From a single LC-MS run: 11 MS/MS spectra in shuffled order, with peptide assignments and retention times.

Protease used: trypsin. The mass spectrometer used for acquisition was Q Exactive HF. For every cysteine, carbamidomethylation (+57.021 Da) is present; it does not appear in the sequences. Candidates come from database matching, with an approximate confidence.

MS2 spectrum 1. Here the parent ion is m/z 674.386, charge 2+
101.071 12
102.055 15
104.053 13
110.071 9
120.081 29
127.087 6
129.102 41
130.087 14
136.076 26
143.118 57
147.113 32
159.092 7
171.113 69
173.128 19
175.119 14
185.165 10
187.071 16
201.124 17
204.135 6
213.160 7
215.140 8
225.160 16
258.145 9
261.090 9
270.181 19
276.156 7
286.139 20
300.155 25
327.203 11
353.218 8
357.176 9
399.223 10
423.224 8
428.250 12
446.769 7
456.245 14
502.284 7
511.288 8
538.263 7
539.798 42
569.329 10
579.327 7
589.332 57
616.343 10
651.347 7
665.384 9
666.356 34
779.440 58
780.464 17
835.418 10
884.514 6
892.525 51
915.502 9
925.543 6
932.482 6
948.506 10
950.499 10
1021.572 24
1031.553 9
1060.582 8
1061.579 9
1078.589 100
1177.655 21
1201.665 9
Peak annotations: 147.113 (y1 +K), 276.156 (y2 +E), 423.224 (y3 +F), 579.327 (y4 +R), 666.356 (y5 +S), 779.440 (y6 +I), 892.525 (y7 +I), 446.769 (y7++), 1021.572 (y8 +E), 511.288 (y8++), 1078.589 (y9 +G), 539.798 (y9++), 1177.655 (y10 +V), 589.332 (y10++), 171.113 (b2 +GL), 270.181 (b3 +V), 327.203 (b4 +G), 456.245 (b5 +E), 569.329 (b6 +I), 925.543 (b9 +ISR), 1201.665 (b11 +FE), 129.102 (y1-H2O), 130.087 (y1-NH3), 258.145 (y2-H2O), 502.284 (y8-H2O++), 1060.582 (y9-H2O), 143.118 (a2), 428.250 (a5), 665.384 (precursor-H2O++), 173.128 (int IS-CO), 185.165 (int LV-CO), 187.071 (int GE), 201.124 (int IS), 213.160 (int LV), 286.139 (int VGE), 300.155 (int GEI), 399.223 (int LVGE), 102.055 (imm(E)), 120.081 (imm(F)), 1061.579 (y9-H2O iso1)
Suggested sequence: GLVGEIISRFEK 99%
Eluted at 57.0 min

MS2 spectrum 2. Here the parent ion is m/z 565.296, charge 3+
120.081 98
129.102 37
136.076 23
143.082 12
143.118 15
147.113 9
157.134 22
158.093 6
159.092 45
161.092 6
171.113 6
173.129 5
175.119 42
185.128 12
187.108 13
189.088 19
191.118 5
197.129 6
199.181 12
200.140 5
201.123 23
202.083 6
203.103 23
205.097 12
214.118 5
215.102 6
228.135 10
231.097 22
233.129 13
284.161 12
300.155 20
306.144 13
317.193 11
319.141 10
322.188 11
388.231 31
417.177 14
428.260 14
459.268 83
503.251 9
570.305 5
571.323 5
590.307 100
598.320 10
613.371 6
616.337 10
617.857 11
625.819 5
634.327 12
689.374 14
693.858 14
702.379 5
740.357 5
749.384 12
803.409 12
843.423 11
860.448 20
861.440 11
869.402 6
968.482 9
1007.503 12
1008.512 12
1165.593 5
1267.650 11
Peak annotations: 175.119 (y1 +R), 317.193 (y3 +AA), 388.231 (y4 +A), 459.268 (y5 +A), 590.307 (y6 +M), 689.374 (y7 +V), 803.409 (y8 +N), 860.448 (y9 +G), 1007.503 (y10 +F), 189.088 (b2 +ST), 503.251 (b5 +LSN), 616.337 (b6 +L), 158.093 (y1-NH3), 843.423 (y9-NH3), 284.161 (b3-H2O), 598.320 (b6-H2O), 161.092 (a2), 143.082 (int AA), 157.134 (int LA-CO), 173.129 (int LS-CO), 185.128 (int LA), 200.140 (int NL-CO), 201.123 (int LS), 202.083 (int SN), 205.097 (int FG), 214.118 (int NV), 228.135 (int NL), 319.141 (int FGN), 120.081 (imm(F)), 1008.512 (y10 iso1)
Suggested sequence: STLSNLAFGNVMAAAAR 99%
Eluted at 57.5 min

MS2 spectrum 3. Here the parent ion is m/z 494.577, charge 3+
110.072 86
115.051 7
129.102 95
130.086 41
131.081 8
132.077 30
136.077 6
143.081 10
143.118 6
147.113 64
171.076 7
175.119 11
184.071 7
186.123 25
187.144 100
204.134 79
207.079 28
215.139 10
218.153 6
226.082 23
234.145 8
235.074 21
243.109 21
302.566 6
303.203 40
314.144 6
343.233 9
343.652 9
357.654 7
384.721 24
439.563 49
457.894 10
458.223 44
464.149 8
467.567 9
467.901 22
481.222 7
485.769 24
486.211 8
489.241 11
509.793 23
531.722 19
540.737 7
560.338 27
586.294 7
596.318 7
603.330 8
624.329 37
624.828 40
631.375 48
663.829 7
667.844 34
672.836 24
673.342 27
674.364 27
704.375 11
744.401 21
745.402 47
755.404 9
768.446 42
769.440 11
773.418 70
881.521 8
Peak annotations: 147.113 (y1 +K), 204.134 (y2 +G), 303.203 (y3 +V), 560.338 (y6 +GTV), 631.375 (y7 +A), 768.446 (y8 +H), 384.721 (y8++), 881.521 (y9 +I), 509.793 (y10++ +H), 624.329 (y13++ +GGD), 667.844 (y14++ +S), 235.074 (b2 +M[+15.9949]S), 464.149 (b5 +GGD), 540.737 (b11++), 129.102 (y1-H2O), 130.086 (y1-NH3), 186.123 (y2-H2O), 171.076 (b2-CH4SO), 531.722 (b11-H2O++), 207.079 (a2), 115.051 (int GG), 110.072 (imm(H)), 624.828 (y13++ iso1)
Suggested sequence: M[+15.9949]SGGDHIHAGTVVGK 99%
Eluted at 12.2 min

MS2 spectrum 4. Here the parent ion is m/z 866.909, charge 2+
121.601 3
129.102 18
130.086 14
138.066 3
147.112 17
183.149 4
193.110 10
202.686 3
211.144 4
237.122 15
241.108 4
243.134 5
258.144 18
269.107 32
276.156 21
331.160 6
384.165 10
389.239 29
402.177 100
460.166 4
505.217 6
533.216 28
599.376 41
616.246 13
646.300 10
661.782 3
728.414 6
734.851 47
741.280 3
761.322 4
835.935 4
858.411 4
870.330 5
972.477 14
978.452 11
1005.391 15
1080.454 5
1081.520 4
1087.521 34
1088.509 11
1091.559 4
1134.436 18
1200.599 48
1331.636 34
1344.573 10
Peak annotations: 147.112 (y1 +K), 276.156 (y2 +E), 389.239 (y3 +L), 599.376 (y5 +PI), 728.414 (y6 +E), 972.477 (y8 +ED), 1087.521 (y9 +D), 1200.599 (y10 +I), 1331.636 (y11 +M), 734.851 (y12++ +H), 402.177 (b3 +TYH), 533.216 (b4 +M), 646.300 (b5 +I), 761.322 (b6 +D), 1005.391 (b8 +ED), 1134.436 (b9 +E), 616.246 (b10++ +P), 1344.573 (b11 +I), 129.102 (y1-H2O), 130.086 (y1-NH3), 258.144 (y2-H2O), 384.165 (b3-H2O), 237.122 (a2), 183.149 (int PI-CO), 211.144 (int PI), 243.134 (int LE), 269.107 (int HM)
Suggested sequence: TYHMIDEDEPILEK 99%
Eluted at 40.1 min

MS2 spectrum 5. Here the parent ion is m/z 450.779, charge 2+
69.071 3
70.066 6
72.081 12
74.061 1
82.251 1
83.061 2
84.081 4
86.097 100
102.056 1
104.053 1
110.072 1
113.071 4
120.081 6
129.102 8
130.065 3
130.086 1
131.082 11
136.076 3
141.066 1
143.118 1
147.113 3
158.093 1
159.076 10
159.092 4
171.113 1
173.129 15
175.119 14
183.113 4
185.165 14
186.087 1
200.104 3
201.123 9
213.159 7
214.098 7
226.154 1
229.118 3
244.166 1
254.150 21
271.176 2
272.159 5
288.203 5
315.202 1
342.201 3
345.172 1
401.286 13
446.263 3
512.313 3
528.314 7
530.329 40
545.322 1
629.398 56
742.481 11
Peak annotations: 175.119 (y1 +R), 288.203 (y2 +I), 401.286 (y3 +I), 530.329 (y4 +E), 629.398 (y5 +V), 315.202 (y5++), 201.123 (b2 +TV), 272.159 (b3 +A), 158.093 (y1-NH3), 271.176 (y2-NH3), 512.313 (y4-H2O), 183.113 (b2-H2O), 254.150 (b3-H2O), 74.061 (a1), 173.129 (a2), 244.166 (a3), 143.118 (int VA-CO), 171.113 (int VA), 229.118 (int VE), 342.201 (int VEI), 72.081 (imm(V)), 86.097 (imm(L/I)), 102.056 (imm(E))
Suggested sequence: TVAVEIIR 99%
Eluted at 48.5 min

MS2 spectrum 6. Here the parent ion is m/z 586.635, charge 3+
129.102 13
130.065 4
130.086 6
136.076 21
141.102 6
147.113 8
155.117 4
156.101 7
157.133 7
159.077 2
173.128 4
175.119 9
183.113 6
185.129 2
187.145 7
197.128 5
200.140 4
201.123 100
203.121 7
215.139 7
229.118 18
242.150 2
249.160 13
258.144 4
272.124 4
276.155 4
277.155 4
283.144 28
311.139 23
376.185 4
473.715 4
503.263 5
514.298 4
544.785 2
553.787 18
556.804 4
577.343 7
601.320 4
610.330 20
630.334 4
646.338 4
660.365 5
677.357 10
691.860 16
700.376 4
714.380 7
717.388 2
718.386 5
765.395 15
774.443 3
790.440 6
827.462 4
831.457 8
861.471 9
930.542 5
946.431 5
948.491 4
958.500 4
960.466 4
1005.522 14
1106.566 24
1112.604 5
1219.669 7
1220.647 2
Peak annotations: 147.113 (y1 +K), 276.155 (y2 +E), 646.338 (y5 +EQL), 861.471 (y7 +SK), 948.491 (y8 +S), 1005.522 (y9 +G), 503.263 (y9++), 1106.566 (y10 +T), 553.787 (y10++), 610.330 (y11++ +I), 691.860 (y12++ +Y), 765.395 (y13++ +F), 229.118 (b2 +DI), 376.185 (b3 +F), 129.102 (y1-H2O), 130.086 (y1-NH3), 258.144 (y2-H2O), 544.785 (y10-H2O++), 601.320 (y11-H2O++), 201.123 (a2), 159.077 (int TG), 187.145 (int IT-CO), 197.128 (int IT-H2O), 215.139 (int IT), 242.150 (int QL), 249.160 (int YI-CO), 277.155 (int YI), 283.144 (int FY-CO), 311.139 (int FY), 136.076 (imm(Y))
Suggested sequence: DIFYITGSSKEQLEK 99%
Eluted at 44.4 min

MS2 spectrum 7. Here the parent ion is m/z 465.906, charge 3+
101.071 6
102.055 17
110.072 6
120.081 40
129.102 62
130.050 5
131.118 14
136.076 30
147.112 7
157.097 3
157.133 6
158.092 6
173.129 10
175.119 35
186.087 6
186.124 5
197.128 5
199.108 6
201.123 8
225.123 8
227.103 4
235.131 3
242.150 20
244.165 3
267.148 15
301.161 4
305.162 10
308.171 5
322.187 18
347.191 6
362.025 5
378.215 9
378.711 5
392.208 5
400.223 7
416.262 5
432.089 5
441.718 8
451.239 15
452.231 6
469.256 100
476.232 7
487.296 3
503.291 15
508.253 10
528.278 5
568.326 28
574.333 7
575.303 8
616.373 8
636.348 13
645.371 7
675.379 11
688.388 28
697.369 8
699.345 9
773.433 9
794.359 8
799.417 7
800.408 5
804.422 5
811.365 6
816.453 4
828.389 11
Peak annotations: 175.119 (y1 +R), 322.187 (y2 +F), 469.256 (y3 +F), 235.131 (y3++), 568.326 (y4 +V), 697.369 (y5 +E), 528.278 (b5), 699.345 (b7 +GN), 828.389 (b8 +E), 158.092 (y1-NH3), 305.162 (y2-NH3), 452.231 (y3-NH3), 811.365 (b8-NH3), 101.071 (imm(Q)), 102.055 (imm(E)), 120.081 (imm(F))
Suggested sequence: VKGQDGNEVFFR 98%
Eluted at 29.4 min

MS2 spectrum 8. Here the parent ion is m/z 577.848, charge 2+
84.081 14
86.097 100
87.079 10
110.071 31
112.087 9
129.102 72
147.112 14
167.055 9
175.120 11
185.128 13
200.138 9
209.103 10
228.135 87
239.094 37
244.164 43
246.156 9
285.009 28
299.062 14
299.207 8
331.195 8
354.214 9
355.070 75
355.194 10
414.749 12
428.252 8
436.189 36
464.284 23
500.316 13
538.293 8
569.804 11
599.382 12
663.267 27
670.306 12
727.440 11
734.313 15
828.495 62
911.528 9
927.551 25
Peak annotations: 147.112 (y1 +K), 244.164 (y2 +P), 500.316 (y4 +KQ), 599.382 (y5 +V), 727.440 (y6 +Q), 828.495 (y7 +T), 414.749 (y7++), 927.551 (y8 +V), 464.284 (y8++), 228.135 (b3 +GGI), 428.252 (b5 +VT), 911.528 (b9), 129.102 (y1-H2O), 354.214 (y3-H2O), 355.194 (y3-NH3), 538.293 (b6-H2O), 200.138 (a3), 84.081 (imm(K-NH3)), 86.097 (imm(L/I))
Suggested sequence: GGIVTQVKQPK 99%
Eluted at 16.6 min

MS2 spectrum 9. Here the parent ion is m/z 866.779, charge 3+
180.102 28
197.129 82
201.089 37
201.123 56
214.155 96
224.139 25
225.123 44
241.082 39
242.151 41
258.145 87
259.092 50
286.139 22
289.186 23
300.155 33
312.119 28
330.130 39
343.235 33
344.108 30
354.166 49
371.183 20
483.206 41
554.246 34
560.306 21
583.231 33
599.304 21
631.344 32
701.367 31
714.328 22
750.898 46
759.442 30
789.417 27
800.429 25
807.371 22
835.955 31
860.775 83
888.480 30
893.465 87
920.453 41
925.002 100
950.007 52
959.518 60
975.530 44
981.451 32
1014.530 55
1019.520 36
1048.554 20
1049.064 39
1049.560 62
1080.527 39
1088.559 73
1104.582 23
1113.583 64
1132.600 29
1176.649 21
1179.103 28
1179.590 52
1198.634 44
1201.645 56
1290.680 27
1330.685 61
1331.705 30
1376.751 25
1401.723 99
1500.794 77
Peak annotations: 289.186 (y3 +AAK), 560.306 (y6 +AAE), 631.344 (y7 +A), 759.442 (y8 +K), 888.480 (y9 +E), 959.518 (y10 +A), 1088.559 (y11 +E), 1201.645 (y12 +I), 1330.685 (y13 +E), 1401.723 (y14 +A), 701.367 (y14++), 1500.794 (y15 +V), 750.898 (y15++), 1179.103 (y23++), 242.151 (b2 +QL), 201.123 (y2-NH3), 1048.554 (y21-NH3++), 224.139 (b2-H2O), 225.123 (b2-NH3), 354.166 (b3-NH3), 1080.527 (b10-H2O), 1179.590 (b11-H2O), 214.155 (a2), 860.775 (precursor-H2O+++), 201.089 (int AE), 258.145 (int EK), 300.155 (int IDA), 312.119 (int EAE-H2O), 330.130 (int EAE), 1049.064 (y21-NH3++ iso1), 1049.560 (y21-NH3++ iso2)
Suggested sequence: QLEDAEIDAIVAEIEAEKAAAEAAK 99%
Eluted at 59.3 min

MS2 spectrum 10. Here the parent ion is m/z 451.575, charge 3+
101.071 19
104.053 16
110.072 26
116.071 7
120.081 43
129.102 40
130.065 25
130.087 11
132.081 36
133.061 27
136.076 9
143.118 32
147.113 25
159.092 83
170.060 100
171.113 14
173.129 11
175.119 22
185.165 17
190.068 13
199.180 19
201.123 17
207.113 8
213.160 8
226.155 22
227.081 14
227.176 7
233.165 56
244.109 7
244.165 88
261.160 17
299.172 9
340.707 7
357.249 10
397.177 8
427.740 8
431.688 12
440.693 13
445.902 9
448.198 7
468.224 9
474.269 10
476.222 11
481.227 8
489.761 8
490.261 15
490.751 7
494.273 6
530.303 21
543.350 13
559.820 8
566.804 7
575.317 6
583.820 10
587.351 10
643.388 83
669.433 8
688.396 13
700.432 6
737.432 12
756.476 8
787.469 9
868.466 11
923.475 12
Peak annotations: 147.113 (y1 +K), 244.165 (y2 +P), 357.249 (y3 +L), 543.350 (y5 +SV), 340.707 (y6++ +H), 737.432 (y7 +G), 868.466 (y8 +M), 583.820 (y11++ +GLQ), 244.109 (b2 +WG), 129.102 (y1-H2O), 130.087 (y1-NH3), 226.155 (y2-H2O), 489.761 (y9-H2O++), 468.224 (b4-NH3), 397.177 (b7-NH3++), 440.693 (b8-NH3++), 445.902 (precursor-NH3+++), 299.172 (int GLQ), 101.071 (imm(Q)), 104.053 (imm(M)), 110.072 (imm(H)), 159.092 (imm(W))
Suggested sequence: WGLQMGHSVLPK 99%
Eluted at 42.9 min

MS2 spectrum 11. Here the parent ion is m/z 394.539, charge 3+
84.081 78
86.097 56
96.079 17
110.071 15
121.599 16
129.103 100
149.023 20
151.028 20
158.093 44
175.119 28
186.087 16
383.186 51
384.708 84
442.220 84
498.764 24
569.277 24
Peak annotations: 175.119 (y1 +R), 569.277 (y4 +EQH), 384.708 (y6++ +AK), 442.220 (y7++ +D), 498.764 (y8++ +L), 186.087 (b2 +NA), 158.093 (a2), 84.081 (imm(K-NH3)), 86.097 (imm(L/I)), 110.071 (imm(H))
Suggested sequence: NALDAKEQHR 99%
Eluted at 4.6 min